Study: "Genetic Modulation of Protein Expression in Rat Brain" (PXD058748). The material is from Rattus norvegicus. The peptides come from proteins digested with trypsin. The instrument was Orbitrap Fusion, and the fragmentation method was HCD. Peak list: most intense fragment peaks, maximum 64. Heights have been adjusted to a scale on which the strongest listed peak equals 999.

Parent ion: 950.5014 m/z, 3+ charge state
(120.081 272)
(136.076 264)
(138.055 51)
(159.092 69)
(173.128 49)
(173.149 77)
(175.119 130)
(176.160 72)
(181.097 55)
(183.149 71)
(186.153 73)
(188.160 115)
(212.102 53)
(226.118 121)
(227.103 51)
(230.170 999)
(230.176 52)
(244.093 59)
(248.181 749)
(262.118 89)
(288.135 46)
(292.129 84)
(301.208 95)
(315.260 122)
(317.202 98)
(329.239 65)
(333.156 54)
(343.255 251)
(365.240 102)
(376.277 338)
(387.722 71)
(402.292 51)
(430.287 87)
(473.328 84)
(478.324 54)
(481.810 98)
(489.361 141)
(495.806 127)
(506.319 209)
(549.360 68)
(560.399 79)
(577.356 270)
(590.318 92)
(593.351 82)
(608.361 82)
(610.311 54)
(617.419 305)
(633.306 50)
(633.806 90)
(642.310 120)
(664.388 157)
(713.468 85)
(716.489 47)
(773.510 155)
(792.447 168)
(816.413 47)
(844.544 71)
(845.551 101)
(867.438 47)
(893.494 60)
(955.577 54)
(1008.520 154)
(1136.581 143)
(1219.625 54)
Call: [TMT6plex]-IYASQTDQM[Oxidation]VFNAYQAGVGALK[TMT6plex]
Estimated probability: 0.99
Next best: none
Molecular formula: C122[13C]8H203N29[15N]2O38S
Calculated mass: 2848.4835 Da
Intensity explained: 57%
Bonds covered: 15 of 21
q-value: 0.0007
From protein: Charged multivesicular body protein 7 (Chmp7, D4A7H9)
Protein positions: 312-333
Fragment matches:
(120.081 272) imm(F)
(136.076 264) imm(Y)
(138.055 51) none
(159.092 69) none
(173.128 49) none
(173.149 77) none
(175.119 130) none
(176.160 72) none
(181.097 55) none
(183.149 71) none
(186.153 73) none
(188.160 115) none
(212.102 53) none
(226.118 121) none
(227.103 51) none
(230.170 999) whole tag
(230.176 52) none
(244.093 59) internal DQ
(248.181 749) none
(262.118 89) internal FN
(288.135 46) none
(292.129 84) internal YQ
(301.208 95) none
(315.260 122) a1
(317.202 98) none
(329.239 65) none
(333.156 54) internal FNA
(343.255 251) b1
(365.240 102) none
(376.277 338) y1
(387.722 71) none
(402.292 51) none
(430.287 87) none
(473.328 84) none
(478.324 54) a2
(481.810 98) none
(489.361 141) y2
(495.806 127) none
(506.319 209) b2
(549.360 68) a3
(560.399 79) y3
(577.356 270) b3
(590.318 92) none
(593.351 82) none
(608.361 82) none
(610.311 54) none
(617.419 305) y4
(633.306 50) none
(633.806 90) none
(642.310 120) none
(664.388 157) b4
(713.468 85) none
(716.489 47) y5
(773.510 155) y6
(792.447 168) b5
(816.413 47) none
(844.544 71) y7
(845.551 101) none
(867.438 47) none
(893.494 60) b6
(955.577 54) y8-NH3
(1008.520 154) b7
(1136.581 143) b8
(1219.625 54) b9-CH4SO